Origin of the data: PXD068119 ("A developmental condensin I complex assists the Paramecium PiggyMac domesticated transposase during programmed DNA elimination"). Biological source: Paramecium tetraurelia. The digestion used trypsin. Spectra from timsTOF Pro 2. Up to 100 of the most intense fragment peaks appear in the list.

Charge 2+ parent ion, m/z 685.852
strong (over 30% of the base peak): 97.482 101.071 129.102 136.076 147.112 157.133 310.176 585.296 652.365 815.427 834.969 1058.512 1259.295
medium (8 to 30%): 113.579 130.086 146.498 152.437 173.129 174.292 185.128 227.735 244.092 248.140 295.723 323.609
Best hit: IAQDQYTQIYK
Confidence: 99%
PTMs: none
Identified fragments: y1 147.112, y2 310.176, y5 652.365, y6 815.427, y8 1058.512, b2 185.128, y1-H2O 129.102, y1-NH3 130.086, a2 157.133, internal QD 244.092, immonium Q 101.071, immonium Y 136.076